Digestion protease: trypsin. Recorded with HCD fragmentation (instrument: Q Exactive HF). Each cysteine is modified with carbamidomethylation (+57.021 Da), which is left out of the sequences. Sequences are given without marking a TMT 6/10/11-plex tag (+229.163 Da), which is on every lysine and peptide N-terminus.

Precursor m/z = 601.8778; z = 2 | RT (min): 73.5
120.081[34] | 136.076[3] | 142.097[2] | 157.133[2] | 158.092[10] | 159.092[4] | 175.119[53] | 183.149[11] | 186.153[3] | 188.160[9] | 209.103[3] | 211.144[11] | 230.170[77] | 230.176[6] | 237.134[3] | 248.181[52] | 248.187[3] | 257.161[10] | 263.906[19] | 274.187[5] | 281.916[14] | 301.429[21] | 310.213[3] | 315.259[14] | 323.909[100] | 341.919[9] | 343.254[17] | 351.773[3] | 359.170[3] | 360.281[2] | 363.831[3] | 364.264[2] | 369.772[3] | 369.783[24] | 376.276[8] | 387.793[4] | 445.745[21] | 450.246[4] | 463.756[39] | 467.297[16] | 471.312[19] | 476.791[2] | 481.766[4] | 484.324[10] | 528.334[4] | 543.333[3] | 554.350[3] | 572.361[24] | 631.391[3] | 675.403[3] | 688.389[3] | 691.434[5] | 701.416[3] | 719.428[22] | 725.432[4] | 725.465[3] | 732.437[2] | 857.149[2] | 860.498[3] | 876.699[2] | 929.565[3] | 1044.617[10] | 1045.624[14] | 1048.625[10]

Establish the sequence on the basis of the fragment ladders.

Converting the precursor at m/z 601.8778 (2+) to neutral mass gives 1201.741 Da.

The y series is read from the C-terminus and starts from water plus a proton (19.018):
y1 175.119: +156.101 = R
y2 274.187: +99.068 = V
y4 484.324: +210.137 = a gap, perhaps L/I + P
y5 631.391: +147.067 = F
y6 732.437: +101.046 = T
y7 860.498: +128.061 = Q
From the last y ion to the whole peptide (MH+): 342.25 = L/I with the terminal +229.16

b-ion series, N-terminus onward, starting at 1.007 (a proton):
b1 343.254: +342.247 = L/I with the terminal +229.16
b2 471.312: +128.058 = Q
b3 572.361: +101.049 = T
b4 719.428: +147.067 = F
b6 929.565: +210.137 = a gap, perhaps L/I + P
Between the last b ion and the whole peptide (MH+ - H2O): 255.17 = a gap, perhaps R + V

So far the sequence reads LQTF<210.137>VR, with masses in place of the unread parts. L is written for L/I.

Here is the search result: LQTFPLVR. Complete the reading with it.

- PL: calculated 210.137, observed 210.137
Peptide mass: 1201.739 Da (calculated).

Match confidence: firm
Labelled peaks:
175.119: y1
274.187: y2
484.324: y4
631.391: y5
732.437: y6
860.498: y7
343.254: b1
471.312: b2
572.361: b3
719.428: b4
929.565: b6
158.092: y1-NH3
257.161: y2-NH3
467.297: y4-NH3
554.350: b3-H2O
701.416: b4-H2O
315.259: a1
691.434: a4
310.213: int. PLV
120.081: imm(F)
230.170: tag ion